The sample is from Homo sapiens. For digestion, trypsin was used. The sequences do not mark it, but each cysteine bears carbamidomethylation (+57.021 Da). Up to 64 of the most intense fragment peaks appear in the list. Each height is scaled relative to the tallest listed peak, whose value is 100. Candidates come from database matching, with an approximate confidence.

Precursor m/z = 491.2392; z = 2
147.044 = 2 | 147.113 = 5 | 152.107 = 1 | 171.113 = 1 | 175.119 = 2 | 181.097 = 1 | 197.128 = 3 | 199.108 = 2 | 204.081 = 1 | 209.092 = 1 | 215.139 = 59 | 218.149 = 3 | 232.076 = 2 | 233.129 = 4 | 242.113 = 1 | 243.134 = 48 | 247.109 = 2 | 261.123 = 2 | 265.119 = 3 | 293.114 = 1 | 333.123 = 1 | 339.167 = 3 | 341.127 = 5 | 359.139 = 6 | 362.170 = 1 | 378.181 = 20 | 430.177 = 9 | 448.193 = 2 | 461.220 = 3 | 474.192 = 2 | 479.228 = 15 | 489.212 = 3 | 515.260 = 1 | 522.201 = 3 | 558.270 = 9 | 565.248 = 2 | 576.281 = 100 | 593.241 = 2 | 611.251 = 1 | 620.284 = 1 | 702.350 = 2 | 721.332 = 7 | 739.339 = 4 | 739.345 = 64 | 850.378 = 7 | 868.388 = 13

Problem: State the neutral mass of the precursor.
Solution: Applying (m/z − 1.00728) × 2 yields 980.464 Da.

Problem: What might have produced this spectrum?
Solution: LEYPTCAK [near certain, 99%]

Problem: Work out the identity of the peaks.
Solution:
* 147.11 = y1
* 218.15 = y2
* 378.18 = y3
* 479.23 = y4
* 576.28 = y5
* 739.35 = y6
* 868.39 = y7
* 243.13 = b2
* 461.22 = y4-H2O
* 558.27 = y5-H2O
* 721.33 = y6-H2O
* 850.38 = y7-H2O
* 215.14 = a2
* 171.11 = int(PT-CO)
* 181.10 = int(PT-H2O)
* 199.11 = int(PT)
* 204.08 = int(CA-CO)
* 232.08 = int(CA)
* 233.13 = int(YP-CO)
* 261.12 = int(YP)
* 265.12 = int(EY-CO)
* 293.11 = int(EY)
* 333.12 = int(TCA)
* 341.13 = int(PTC-H2O)
* 359.14 = int(PTC)
* 362.17 = int(YPT)
* 430.18 = int(PTCA)
* 522.20 = int(YPTC)

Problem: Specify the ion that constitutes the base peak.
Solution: m/z 576.281 is y5: the last 5 residues (PTCAK), charge 1+.

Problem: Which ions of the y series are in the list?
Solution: y1, y2, y3, y4, y5, y6 and y7.